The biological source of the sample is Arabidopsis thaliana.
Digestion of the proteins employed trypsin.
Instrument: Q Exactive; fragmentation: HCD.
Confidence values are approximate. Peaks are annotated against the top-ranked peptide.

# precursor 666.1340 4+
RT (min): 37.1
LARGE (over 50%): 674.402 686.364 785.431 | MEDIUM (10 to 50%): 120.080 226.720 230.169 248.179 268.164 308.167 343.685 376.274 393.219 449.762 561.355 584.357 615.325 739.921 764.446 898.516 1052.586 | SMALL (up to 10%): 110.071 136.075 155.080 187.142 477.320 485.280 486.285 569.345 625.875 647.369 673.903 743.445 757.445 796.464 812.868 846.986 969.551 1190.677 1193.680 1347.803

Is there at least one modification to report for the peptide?
Yes. What should be reported: a TMT 6/10/11-plex tag on the N-terminus, a TMT 6/10/11-plex tag on K13 and a TMT 6/10/11-plex tag on K18.

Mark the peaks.
120.080 (immonium F) | 155.080 (int(PG)) | 230.169 (whole tag) | 376.274 (y(1)) | 486.285 (b(2)) | 561.355 (y(6)²⁺) | 584.357 (int(PEK[+229.1629])) | 615.325 (b(3)) | 625.875 (y(7)²⁺) | 674.402 (y(8)²⁺) | 686.364 (b(4)) | 739.921 (y(9)²⁺) | 757.445 (a(5)) | 764.446 (y(5)) | 785.431 (b(5)) | 796.464 (y(10)²⁺) | 846.986 (y(11)²⁺) | 898.516 (b(6)) | 969.551 (b(7)) | 1052.586 (b(8)-H2O) | 1347.803 (y(8))

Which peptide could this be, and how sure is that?
- [+229.1629]-QQEAVLATLMPEK[+229.1629]PGSFK[+229.1629], probability 99%